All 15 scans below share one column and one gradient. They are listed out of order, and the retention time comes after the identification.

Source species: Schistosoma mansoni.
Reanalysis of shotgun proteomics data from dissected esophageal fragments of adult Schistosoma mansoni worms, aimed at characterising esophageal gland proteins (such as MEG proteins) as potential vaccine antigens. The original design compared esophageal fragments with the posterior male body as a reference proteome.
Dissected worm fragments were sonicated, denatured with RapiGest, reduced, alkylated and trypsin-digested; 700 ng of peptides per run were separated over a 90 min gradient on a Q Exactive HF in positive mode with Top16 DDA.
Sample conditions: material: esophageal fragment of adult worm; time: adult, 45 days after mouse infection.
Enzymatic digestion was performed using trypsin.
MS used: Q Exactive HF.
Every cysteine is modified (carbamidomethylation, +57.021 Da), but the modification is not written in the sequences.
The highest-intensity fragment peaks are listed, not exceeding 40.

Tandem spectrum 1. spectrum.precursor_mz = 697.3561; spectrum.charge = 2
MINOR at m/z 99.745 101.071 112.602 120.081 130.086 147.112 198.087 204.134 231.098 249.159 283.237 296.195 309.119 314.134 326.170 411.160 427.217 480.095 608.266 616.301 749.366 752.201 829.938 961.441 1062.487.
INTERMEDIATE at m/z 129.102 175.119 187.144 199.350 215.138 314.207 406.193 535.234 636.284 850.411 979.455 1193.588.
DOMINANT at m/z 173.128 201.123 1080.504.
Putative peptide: TVITETLTESDGK
Estimated probability: 99%
Competing matches: none
Assigned peaks: 173.128 is a2, 201.123 is b2, 1080.504 is y10, 1193.588 is y11, 850.411 is y8, 979.455 is y9, 636.284 is y6, 406.193 is y4, 129.102 is y1-H2O, 215.138 is internal IT, 314.207 is b3, 187.144 is internal IT-CO, 535.234 is y5, 749.366 is y7, 231.098 is internal TE, 1062.487 is y10-H2O, 204.134 is y2, 961.441 is y9-H2O, 147.112 is y1, 296.195 is b3-H2O, 130.086 is y1-NH3
Retention time: 43.0 min

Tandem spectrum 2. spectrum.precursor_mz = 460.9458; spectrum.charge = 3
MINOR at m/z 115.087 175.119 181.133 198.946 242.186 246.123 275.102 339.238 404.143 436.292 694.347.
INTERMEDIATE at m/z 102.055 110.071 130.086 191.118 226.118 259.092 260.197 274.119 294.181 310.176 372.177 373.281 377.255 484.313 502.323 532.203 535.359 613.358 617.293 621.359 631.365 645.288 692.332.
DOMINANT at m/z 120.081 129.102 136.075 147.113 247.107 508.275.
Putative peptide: KLPPVPQIPTYK
Estimated probability: 99%
Competing matches: none
Assigned peaks: 147.113 is y1, 129.102 is y1-H2O, 136.075 is immonium Y, 508.275 is y4, 130.086 is y1-NH3, 535.359 is b5, 294.181 is internal PPV, 310.176 is y2, 621.359 is y5, 436.292 is b4, 339.238 is b3, 242.186 is b2
Retention time: 47.8 min

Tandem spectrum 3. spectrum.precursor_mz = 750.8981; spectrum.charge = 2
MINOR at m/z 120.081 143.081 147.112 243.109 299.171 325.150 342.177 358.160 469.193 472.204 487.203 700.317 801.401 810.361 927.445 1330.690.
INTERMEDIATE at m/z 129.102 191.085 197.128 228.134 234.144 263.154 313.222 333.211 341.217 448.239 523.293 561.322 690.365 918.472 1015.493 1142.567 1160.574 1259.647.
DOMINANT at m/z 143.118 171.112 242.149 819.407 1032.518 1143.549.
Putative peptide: GLAVQNVEELDVSK
Estimated probability: 99%
Competing matches: none
Assigned peaks: 242.149 is b3, 171.112 is b2, 1032.518 is y9, 1143.549 is y10-NH3, 819.407 is y7, 143.118 is a2, 1160.574 is y10, 918.472 is y8, 690.365 is y6, 448.239 is y4, 234.144 is y2, 561.322 is y5, 313.222 is a4, 341.217 is b4, 1259.647 is y11, 333.211 is y3, 129.102 is y1-H2O, 1142.567 is y10-H2O, 1015.493 is y9-NH3, 228.134 is internal VQ, 801.401 is y7-H2O, 147.112 is y1, 342.177 is internal VQN, 487.203 is internal EELD, 243.109 is internal QN, 358.160 is internal VEE, 472.204 is internal NVEE, 299.171 is internal AVQ, 1330.690 is y12
Retention time: 51.3 min

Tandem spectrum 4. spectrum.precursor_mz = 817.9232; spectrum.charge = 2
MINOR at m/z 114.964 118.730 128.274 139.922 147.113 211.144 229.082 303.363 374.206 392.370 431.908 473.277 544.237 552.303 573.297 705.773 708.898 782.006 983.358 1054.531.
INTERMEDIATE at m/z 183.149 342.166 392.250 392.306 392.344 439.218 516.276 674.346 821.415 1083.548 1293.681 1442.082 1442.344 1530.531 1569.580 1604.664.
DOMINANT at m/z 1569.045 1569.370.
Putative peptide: [+42.0106]-ADLPIYVFTGPSGAGK
Estimated probability: 99%
Competing matches: none
Assigned peaks: 821.415 is y9, 1293.681 is y13, 342.166 is b3, 674.346 is y8, 516.276 is y6, 1083.548 is y11, 439.218 is b4, 374.206 is internal PIY, 573.297 is y7, 552.303 is b5, 473.277 is internal PIYV, 147.113 is y1, 229.082 is b2
Retention time: 85.7 min

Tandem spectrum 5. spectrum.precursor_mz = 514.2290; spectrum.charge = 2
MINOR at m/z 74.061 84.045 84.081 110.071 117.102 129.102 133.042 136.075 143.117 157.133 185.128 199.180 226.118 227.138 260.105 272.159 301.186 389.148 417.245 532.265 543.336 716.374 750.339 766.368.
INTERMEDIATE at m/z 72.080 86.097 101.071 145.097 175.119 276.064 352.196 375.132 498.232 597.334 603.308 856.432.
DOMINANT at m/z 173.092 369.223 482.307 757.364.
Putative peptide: M[+15.9949]NYADIER
Estimated probability: 99%
Competing matches: none
Assigned peaks: 86.097 is immonium L/I, 175.119 is y1, 603.308 is y5, 136.075 is immonium Y, 417.245 is y3, 766.368 is y6, 84.045 is immonium E-H2O
Another precursor seems to contribute: TAVCDIPPR (2+), giving 173.092 is b2, 272.159 is b3, 369.223 is y3, 482.307 is y4, 597.334 is y5, 757.364 is y6, 856.432 is y7
Retention time: 30.3 min

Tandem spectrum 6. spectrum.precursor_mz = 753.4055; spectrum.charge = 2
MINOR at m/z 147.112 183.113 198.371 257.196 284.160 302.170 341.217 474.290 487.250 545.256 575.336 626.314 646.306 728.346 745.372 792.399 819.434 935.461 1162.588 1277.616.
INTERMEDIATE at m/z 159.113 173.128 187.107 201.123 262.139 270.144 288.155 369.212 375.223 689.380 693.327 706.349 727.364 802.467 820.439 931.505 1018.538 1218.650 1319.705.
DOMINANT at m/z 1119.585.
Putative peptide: SVTVTSELNTVIDK
Estimated probability: 99%
Competing matches: none
Assigned peaks: 1119.585 is y10, 159.113 is a2, 270.144 is b3-H2O, 1018.538 is y9, 173.128 is internal VT-CO, 187.107 is b2, 288.155 is b3, 802.467 is y7, 1319.705 is y12, 689.380 is y6, 1218.650 is y11, 201.123 is internal VT, 375.223 is y3, 931.505 is y8, 369.212 is b4-H2O, 262.139 is y2, 147.112 is y1, 474.290 is y4, 575.336 is y5, 302.170 is internal TVT, 183.113 is internal VT-H2O, 284.160 is internal TVT-H2O
Retention time: 54.1 min

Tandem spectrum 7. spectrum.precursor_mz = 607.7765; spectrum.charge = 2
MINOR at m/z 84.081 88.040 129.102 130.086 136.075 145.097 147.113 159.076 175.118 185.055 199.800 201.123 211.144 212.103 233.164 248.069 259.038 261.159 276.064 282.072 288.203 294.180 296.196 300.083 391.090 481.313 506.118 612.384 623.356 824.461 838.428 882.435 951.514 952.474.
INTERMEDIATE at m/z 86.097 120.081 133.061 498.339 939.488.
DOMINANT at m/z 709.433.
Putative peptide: DCDDPNPLIR
Estimated probability: 99%
Competing matches: none
Assigned peaks: 709.433 is y6, 498.339 is y4, 939.488 is y8, 86.097 is immonium L/I, 824.461 is y7, 276.064 is b2, 175.118 is y1, 391.090 is b3, 88.040 is a1, 248.069 is a2, 288.203 is y2, 612.384 is y5, 212.103 is internal PN, 481.313 is y4-NH3, 506.118 is b4, 211.144 is internal PL
Retention time: 43.2 min

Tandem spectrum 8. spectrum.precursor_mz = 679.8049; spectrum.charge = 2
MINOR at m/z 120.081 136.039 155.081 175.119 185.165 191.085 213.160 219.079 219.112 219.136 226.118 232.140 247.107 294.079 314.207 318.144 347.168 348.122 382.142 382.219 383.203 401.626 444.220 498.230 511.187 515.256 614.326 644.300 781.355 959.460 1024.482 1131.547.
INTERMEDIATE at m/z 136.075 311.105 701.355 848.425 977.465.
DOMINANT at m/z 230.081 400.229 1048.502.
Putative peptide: YM[+15.9949]AEFSVDPQR
Estimated probability: 99%
Competing matches: none
Assigned peaks: 400.229 is y3, 1048.502 is y9, 848.425 is y7, 136.075 is immonium Y, 701.355 is y6, 311.105 is b2, 977.465 is y8, 175.119 is y1, 382.142 is b3, 383.203 is y3-NH3, 515.256 is y4, 247.107 is b2-CH4SO, 318.144 is b3-CH4SO, 219.079 is internal M[+15.9949]A, 348.122 is internal M[+15.9949]AE, 959.460 is y8-H2O, 511.187 is b4, 614.326 is y5, 1131.547 is y10-CH4SO, 382.219 is y3-H2O, 498.230 is y4-NH3, 226.118 is internal PQ, 120.081 is immonium F, 191.085 is internal M[+15.9949]A-CO
Retention time: 42.8 min

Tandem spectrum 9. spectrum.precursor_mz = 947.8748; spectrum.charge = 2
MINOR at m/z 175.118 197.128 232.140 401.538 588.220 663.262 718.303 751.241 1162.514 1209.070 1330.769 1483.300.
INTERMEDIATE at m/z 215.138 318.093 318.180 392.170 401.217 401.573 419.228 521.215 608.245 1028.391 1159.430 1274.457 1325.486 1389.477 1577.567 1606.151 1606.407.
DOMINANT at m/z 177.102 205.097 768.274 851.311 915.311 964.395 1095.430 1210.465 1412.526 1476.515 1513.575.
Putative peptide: GFLTSDDMIM[+15.9949]CSECGR
Estimated probability: 99%
Competing matches: none
Assigned peaks: 851.311 is y7-CH4SO, 915.311 is y7, 1095.430 is y9-CH4SO, 768.274 is y6, 1412.526 is y12-CH4SO, 964.395 is y8-CH4SO, 1476.515 is y12, 205.097 is b2, 1513.575 is y13-CH4SO, 177.102 is a2, 1210.465 is y10-CH4SO, 1577.567 is y13, 1028.391 is y8, 392.170 is y3, 608.245 is y5, 1325.486 is y11-CH4SO, 215.138 is internal LT, 1159.430 is y9, 318.093 is internal SDD, 318.180 is b3, 419.228 is b4, 1274.457 is y10, 401.217 is b4-H2O, 1389.477 is y11, 521.215 is y4, 175.118 is y1, 232.140 is y2, 718.303 is b7-H2O, 751.241 is y6-NH3, 197.128 is internal LT-H2O
Retention time: 55.5 min

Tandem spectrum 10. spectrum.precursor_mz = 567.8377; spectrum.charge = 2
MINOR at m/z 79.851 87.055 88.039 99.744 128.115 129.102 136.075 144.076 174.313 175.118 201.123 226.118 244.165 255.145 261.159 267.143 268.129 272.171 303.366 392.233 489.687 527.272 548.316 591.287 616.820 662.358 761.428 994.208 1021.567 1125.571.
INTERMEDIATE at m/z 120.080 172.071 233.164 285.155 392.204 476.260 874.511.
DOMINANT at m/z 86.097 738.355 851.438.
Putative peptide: IFLVNPYLR
Estimated probability: 99%
Competing matches: none
Assigned peaks: 86.097 is immonium L/I, 120.080 is immonium F, 233.164 is a2, 874.511 is y7, 761.428 is y6, 261.159 is b2, 662.358 is y5, 87.055 is immonium N, 548.316 is y4, 175.118 is y1, 136.075 is immonium Y
Another precursor seems to contribute: NGLLFDGFPR (2+), giving 172.071 is b2, 272.171 is y2, 285.155 is b3, 476.260 is y4, 591.287 is y5, 738.355 is y6, 851.438 is y7
Retention time: 64.3 min

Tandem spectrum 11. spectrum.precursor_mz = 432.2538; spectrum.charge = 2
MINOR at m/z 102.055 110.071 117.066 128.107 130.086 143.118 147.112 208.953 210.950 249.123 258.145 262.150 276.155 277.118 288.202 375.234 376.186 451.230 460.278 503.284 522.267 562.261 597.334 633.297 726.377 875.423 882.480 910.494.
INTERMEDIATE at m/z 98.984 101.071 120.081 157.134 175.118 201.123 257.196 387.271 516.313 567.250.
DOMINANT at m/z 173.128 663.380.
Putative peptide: TVFEVLR
Estimated probability: 98%
Competing matches: none
Assigned peaks: 663.380 is y5, 173.128 is a2, 120.081 is immonium F, 516.313 is y4, 175.118 is y1, 201.123 is b2, 387.271 is y3, 277.118 is internal FE, 249.123 is internal FE-CO, 376.186 is internal VFE, 288.202 is y2, 102.055 is immonium E
Another precursor seems to contribute: SGLQAIEHAIEK (3+), giving 147.112 is y1, 258.145 is b3, 276.155 is y2, 460.278 is y4, 597.334 is y5, 726.377 is y6, 910.494 is y8
Retention time: 49.2 min

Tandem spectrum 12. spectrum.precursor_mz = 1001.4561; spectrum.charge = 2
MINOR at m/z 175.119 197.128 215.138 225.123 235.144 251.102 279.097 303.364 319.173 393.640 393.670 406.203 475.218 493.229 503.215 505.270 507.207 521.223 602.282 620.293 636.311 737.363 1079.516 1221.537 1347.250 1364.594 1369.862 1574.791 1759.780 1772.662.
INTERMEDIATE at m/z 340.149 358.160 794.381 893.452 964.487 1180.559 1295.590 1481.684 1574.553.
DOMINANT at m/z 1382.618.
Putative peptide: EIDYVSDTDAVGTMVSSGR
Estimated probability: 99%
Competing matches: none
Assigned peaks: 1382.618 is y14, 794.381 is y8, 1481.684 is y15, 1180.559 is y12, 964.487 is y10, 1295.590 is y13, 340.149 is b3-H2O, 893.452 is y9, 358.160 is b3, 406.203 is y4, 1079.516 is y11, 225.123 is b2-H2O, 215.138 is a2, 493.229 is a4, 251.102 is internal DY-CO, 279.097 is internal DY, 521.223 is b4, 1364.594 is y14-H2O, 636.311 is y6, 1759.780 is y17, 503.215 is b4-H2O, 737.363 is y7, 175.119 is y1, 620.293 is b5, 505.270 is y5, 319.173 is y3, 602.282 is b5-H2O
Retention time: 59.0 min

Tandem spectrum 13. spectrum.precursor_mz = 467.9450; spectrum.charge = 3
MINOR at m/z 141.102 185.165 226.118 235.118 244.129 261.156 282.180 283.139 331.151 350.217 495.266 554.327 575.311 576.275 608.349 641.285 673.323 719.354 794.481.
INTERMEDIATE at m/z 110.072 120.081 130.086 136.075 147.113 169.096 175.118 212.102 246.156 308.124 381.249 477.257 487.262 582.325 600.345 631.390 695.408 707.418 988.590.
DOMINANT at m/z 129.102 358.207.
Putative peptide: LGDKPAIVIHPNK
Estimated probability: 99%
Competing matches: none
Assigned peaks: 129.102 is y1-H2O, 358.207 is y3, 110.072 is immonium H, 695.408 is b7, 988.590 is y9, 582.325 is b6, 477.257 is y4-H2O, 707.418 is y6, 130.086 is y1-NH3, 631.390 is internal PAIVIH, 381.249 is internal PAIV, 147.113 is y1, 350.217 is internal VIH, 608.349 is y5, 244.129 is y2-NH3, 495.266 is y4, 794.481 is b8, 554.327 is a6, 261.156 is y2, 282.180 is internal PAI
Retention time: 31.9 min

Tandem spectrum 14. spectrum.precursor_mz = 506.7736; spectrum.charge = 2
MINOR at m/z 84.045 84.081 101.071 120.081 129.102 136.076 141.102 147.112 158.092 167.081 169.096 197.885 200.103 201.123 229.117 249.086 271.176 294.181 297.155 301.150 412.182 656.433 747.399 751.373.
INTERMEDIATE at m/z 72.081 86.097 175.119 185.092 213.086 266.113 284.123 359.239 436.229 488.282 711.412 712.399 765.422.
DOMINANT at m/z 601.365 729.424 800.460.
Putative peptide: DPAQLEAIR
Estimated probability: 99%
Competing matches: none
Assigned peaks: 800.460 is y7, 601.365 is y5, 729.424 is y6, 488.282 is y4, 712.399 is y6-NH3, 213.086 is b2, 185.092 is a2, 175.119 is y1, 284.123 is b3, 86.097 is immonium L/I, 359.239 is y3, 711.412 is y6-H2O, 266.113 is b3-H2O, 412.182 is b4, 141.102 is internal PA-CO, 297.155 is internal PAQ, 84.045 is immonium E-H2O, 101.071 is immonium Q, 200.103 is internal AQ, 169.096 is internal PA, 158.092 is y1-NH3, 271.176 is y2-NH3
Retention time: 40.7 min

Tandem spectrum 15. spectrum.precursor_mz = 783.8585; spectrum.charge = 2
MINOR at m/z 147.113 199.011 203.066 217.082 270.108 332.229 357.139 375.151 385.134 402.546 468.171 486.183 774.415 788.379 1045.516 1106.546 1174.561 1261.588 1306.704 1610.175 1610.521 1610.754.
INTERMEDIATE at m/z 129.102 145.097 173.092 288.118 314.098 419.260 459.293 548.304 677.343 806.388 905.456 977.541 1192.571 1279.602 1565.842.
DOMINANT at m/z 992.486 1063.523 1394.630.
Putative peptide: TADSEASVEEESGKK
Estimated probability: 99%
Competing matches: none
Assigned peaks: 1063.523 is y10, 992.486 is y9, 1394.630 is y13, 806.388 is y7, 145.097 is a2, 905.456 is y8, 1279.602 is y12, 129.102 is y1-H2O, 173.092 is b2, 288.118 is b3, 1192.571 is y11, 419.260 is y4, 677.343 is y6, 548.304 is y5, 788.379 is y7-H2O, 375.151 is b4, 217.082 is internal SE, 486.183 is b5-H2O, 357.139 is b4-H2O, 332.229 is y3, 270.108 is b3-H2O, 203.066 is internal DS, 147.113 is y1, 1261.588 is y12-H2O, 1045.516 is y10-H2O, 1174.561 is y11-H2O
Retention time: 19.2 min